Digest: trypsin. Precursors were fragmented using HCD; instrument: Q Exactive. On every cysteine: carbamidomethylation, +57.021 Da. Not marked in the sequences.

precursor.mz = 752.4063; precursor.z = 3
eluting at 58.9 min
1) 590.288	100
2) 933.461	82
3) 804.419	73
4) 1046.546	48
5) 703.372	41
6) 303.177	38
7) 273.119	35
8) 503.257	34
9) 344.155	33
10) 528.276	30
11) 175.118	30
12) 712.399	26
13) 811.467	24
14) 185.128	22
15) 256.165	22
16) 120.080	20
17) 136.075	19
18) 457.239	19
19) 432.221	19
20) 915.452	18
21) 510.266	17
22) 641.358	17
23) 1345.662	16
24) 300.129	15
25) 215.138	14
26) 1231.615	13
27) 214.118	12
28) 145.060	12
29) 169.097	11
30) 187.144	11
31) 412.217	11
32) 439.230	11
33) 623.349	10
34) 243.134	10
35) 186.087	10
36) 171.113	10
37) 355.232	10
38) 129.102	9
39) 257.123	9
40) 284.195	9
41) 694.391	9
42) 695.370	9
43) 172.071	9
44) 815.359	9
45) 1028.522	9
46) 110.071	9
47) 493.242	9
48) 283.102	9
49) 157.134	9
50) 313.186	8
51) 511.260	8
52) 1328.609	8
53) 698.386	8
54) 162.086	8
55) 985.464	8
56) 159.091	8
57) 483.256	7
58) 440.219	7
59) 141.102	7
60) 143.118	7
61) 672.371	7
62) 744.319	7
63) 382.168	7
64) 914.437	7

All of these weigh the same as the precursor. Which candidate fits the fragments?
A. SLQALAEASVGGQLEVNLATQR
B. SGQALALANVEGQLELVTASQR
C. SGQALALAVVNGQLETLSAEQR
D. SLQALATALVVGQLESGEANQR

C
Matches (b and y ions) = 2 for A, 9 for B, 19 for C and 2 for D.

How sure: 0.99
Ion assignments: int AV-28 (143.118); b2 (145.060); int AL-28 (157.134); int AV (171.113); int NG (172.071); y1 (175.118); int AL (185.128); int GQ (186.087); int TL-28 (187.144); int VN (214.118); int TL (215.138); int LE (243.134); int ALA (256.165); int GQA (257.123); b3 (273.119); int LAV (284.195); int NGQ (300.129); y2 (303.177); int QAL (313.186); b4 (344.155); int ALAV (355.232); y3 (432.221); b5-18 (439.230); b5 (457.239); y4 (503.257); b6-18 (510.266); b6 (528.276); y5 (590.288); b7-18 (623.349); b7 (641.358); b8-18 (694.391); b8-17 (695.370); y6 (703.372); b8 (712.399); y7 (804.419); b9 (811.467); y8-18 (915.452); y8 (933.461); y9 (1046.546); y11 (1231.615); y12 (1345.662)